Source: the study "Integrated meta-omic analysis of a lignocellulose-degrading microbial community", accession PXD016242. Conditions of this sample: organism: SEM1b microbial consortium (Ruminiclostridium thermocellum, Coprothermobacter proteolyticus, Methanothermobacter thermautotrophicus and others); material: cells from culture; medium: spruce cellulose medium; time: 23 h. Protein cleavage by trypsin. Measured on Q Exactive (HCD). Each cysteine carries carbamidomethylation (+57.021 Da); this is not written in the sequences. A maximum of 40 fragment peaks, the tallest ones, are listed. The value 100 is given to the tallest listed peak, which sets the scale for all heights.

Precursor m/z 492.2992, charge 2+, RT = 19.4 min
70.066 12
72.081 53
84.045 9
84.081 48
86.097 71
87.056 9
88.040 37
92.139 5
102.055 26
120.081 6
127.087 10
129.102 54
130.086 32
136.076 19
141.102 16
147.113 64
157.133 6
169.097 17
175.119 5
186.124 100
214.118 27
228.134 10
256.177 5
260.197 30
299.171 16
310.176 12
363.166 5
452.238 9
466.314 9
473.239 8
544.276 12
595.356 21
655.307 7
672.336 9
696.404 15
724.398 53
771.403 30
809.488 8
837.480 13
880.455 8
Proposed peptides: {"RVPLEELK": "99%"}
Mods: none | Monoisotopic mass: 982.5811 Da | Error: +2.8 ppm | Matched intensity: 58% | Bonds covered: 5 of 7 | Measured neutral mass: 982.584 Da
Labelled peaks: 70.066 [immonium P]; 72.081 [immonium V]; 84.045 [immonium E-H2O]; 84.081 [immonium K-NH3]; 86.097 [immonium L/I]; 102.055 [immonium E]; 129.102 [y1-H2O]; 130.086 [y1-NH3]; 147.113 [y1]; 256.177 [b2]; 260.197 [y2]; 466.314 [b4]; 595.356 [b5]; 696.404 [a6]; 724.398 [b6]; 809.488 [a7]; 837.480 [b7]